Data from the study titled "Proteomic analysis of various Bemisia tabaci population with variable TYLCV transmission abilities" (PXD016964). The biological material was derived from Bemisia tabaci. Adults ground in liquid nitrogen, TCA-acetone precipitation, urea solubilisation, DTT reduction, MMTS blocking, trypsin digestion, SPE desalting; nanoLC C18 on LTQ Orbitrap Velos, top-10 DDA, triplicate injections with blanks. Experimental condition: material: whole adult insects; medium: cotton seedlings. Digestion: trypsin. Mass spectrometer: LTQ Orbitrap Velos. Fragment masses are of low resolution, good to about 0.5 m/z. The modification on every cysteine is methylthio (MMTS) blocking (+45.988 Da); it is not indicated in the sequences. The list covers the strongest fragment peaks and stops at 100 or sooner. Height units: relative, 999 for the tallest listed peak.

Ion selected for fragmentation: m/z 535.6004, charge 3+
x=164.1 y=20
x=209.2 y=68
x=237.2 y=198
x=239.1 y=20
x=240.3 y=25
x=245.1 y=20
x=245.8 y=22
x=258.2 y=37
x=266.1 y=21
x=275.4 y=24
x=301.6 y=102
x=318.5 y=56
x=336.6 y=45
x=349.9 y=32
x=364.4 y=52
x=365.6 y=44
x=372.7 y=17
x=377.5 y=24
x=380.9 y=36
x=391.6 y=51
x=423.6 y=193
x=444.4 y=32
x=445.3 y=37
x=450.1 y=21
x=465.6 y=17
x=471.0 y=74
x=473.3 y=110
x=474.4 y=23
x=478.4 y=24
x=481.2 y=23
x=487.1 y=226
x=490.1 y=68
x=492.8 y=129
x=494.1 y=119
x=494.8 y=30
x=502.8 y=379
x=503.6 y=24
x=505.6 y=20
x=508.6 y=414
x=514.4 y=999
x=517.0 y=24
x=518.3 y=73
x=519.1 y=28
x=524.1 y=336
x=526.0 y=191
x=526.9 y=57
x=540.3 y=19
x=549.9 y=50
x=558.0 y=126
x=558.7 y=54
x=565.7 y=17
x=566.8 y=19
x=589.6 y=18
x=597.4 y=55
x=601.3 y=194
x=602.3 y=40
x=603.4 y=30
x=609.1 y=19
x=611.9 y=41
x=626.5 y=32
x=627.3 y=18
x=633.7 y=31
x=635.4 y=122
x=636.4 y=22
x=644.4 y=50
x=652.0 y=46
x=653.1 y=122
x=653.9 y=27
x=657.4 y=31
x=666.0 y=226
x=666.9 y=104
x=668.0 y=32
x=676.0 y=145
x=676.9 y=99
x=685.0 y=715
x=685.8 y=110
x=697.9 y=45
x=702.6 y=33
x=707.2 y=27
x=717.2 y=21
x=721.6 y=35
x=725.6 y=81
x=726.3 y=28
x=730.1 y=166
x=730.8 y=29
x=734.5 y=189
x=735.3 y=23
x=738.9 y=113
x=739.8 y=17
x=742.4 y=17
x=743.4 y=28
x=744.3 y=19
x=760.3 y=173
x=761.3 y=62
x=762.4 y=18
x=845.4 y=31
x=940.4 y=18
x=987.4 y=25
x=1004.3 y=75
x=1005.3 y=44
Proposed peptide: HVVHQPM[+15.9949]PHNHQK
Confidence: secure
Modifications: oxidation on M7
Explained intensity: 37%
Bonds covered: 8 of 12
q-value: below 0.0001
From protein: Multifunctional fusion protein (BEMITA_LOCUS764, A0A7S5HGP2)
Location: 80-92
Taxon: Bemisia tabaci
Peak annotations:
mz,ion
685.0,y11(2+)
502.8,y8(2+)
666.0,b11(2+)
487.1,b12(3+)
237.2,b4(2+) or b2
601.3,b5
423.6,b7(2+)
734.5,y12(2+)
760.3,y6
730.1,b12(2+)
635.4,y10(2+)
473.3,b4
301.6,b5(2+)
761.3,y6 iso1
602.3,b5 iso1
845.4,b7
474.4,b4 iso1